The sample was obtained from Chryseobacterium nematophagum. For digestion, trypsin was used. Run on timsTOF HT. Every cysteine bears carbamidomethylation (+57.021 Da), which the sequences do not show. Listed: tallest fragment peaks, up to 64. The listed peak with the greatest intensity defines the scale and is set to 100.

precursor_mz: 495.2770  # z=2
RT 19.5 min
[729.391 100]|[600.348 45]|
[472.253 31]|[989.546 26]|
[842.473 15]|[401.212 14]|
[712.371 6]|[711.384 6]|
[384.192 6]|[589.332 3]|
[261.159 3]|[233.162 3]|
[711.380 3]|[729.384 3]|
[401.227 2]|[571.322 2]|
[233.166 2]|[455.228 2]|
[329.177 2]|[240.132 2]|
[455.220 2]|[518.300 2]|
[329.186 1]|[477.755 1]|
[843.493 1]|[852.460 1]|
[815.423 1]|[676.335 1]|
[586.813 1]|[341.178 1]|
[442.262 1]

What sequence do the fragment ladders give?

Precursor m/z 495.2770 at 2+ works out to 988.539 Da neutral mass.

From the C-terminus, the y series, with water plus one proton (19.018) as its origin:
y? 401.212: +382.194 = an open gap
y? 472.253: +71.041 = A
y? 600.348: +128.095 = K
y? 729.391: +129.043 = E
y? 842.473: +113.082 = L/I
From the final y ion to the full peptide (MH+): 147.07 = F

The b ladder begins at 1.007 (a proton) and is read from the N-terminus:
b2 261.159: +260.152 = maybe F + L/I; order not shown
b4 518.300: +257.141 = maybe E + K, or R + T; order not shown
b5 589.332: +71.032 = A
b7 815.423: +226.091 = maybe E + P; order not shown
Difference between MH+ less water and the last b ion: 156.11 = R

Putting the steps together: FLEKA[226.091]R. This is not a full sequence. Read L as L or I.

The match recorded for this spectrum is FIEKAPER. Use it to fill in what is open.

The gap of 226.091 is PE, calculated 226.095.
Whole peptide: calculated 988.534 Da, measured 988.539.

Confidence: 99%
Fragment ions:
a2 233.166
b2 261.159
y3-NH3 384.192
y3 401.212
y4-NH3 455.228
y4 472.253
b4 518.300
b5-H2O 571.322
b5 589.332
y5 600.348
y6-H2O 711.380
y6-NH3 712.371
y6 729.391
b7 815.423
y7 842.473
precursor 989.546